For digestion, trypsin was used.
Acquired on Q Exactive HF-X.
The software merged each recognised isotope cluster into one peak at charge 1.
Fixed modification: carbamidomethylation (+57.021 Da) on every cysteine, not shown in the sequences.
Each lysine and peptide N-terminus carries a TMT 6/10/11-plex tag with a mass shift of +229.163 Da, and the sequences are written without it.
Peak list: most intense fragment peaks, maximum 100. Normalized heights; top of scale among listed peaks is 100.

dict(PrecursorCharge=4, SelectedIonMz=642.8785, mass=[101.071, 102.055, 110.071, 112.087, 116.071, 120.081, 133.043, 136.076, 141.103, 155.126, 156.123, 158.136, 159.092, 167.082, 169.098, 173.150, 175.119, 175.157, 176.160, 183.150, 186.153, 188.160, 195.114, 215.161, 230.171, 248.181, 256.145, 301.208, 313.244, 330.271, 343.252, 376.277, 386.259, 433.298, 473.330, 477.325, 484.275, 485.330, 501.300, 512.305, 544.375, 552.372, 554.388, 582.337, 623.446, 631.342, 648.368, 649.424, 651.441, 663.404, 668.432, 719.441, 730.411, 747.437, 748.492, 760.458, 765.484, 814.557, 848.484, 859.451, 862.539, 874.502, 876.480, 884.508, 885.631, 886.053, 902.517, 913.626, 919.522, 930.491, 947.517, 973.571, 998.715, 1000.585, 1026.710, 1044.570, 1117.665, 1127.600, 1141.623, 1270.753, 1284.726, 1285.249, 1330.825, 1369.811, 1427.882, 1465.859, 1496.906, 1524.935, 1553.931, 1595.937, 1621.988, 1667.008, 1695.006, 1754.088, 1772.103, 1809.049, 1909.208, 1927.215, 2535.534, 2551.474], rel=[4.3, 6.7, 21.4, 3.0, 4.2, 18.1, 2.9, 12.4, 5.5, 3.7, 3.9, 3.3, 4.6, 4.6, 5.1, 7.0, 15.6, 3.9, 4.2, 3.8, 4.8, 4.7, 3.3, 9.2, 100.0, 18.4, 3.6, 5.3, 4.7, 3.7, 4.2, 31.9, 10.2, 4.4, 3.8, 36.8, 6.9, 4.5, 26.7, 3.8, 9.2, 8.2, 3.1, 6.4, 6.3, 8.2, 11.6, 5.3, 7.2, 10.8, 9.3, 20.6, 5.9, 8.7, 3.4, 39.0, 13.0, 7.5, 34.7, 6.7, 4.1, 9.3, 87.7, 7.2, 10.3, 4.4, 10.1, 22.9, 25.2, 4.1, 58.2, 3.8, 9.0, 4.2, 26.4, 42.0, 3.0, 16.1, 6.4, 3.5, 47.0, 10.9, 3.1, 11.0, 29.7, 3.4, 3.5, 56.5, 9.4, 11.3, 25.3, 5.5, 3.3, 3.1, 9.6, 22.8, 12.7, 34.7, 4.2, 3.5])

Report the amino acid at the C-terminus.
Residue: lysine (K).

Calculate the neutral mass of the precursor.
A neutral mass of 2567.485 Da follows from (m/z − 1.00728) × 4.

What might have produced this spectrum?
RDFVEAPPPKVNPWTK
Confidence in the match: very strong, 99%

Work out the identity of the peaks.
* 102.055 = immonium E
* 112.087 = immonium R-NH3
* 120.081 = immonium F
* 141.103 = internal-AP-CO
* 159.092 = immonium W
* 169.098 = internal-AP
* 195.114 = internal-PP
* 230.171 = intact tag
* 376.277 = y1
* 477.325 = y2
* 484.275 = b2-NH3
* 501.300 = b2
* 552.372 = internal-PPK
* 554.388 = internal-PKV
* 631.342 = b3-NH3
* 648.368 = b3
* 649.424 = internal-PPPK
* 651.441 = internal-PPKV
* 663.404 = y3
* 668.432 = internal-PKVN
* 719.441 = a4
* 730.411 = b4-NH3
* 747.437 = b4
* 748.492 = internal-PPPKV
* 760.458 = y4
* 765.484 = internal-PPKVN
* 848.484 = a5
* 859.451 = b5-NH3
* 862.539 = internal-PPPKVN
* 874.502 = y5
* 876.480 = b5
* 919.522 = a6
* 930.491 = b6-NH3
* 947.517 = b6
* 973.571 = y6
* 1044.570 = b7
* 1141.623 = b8
* 1330.825 = y7
* 1427.882 = y8
* 1524.935 = y9
* 1595.937 = b10
* 1621.988 = y10
* 1667.008 = a11
* 1695.006 = b11
* 1809.049 = b12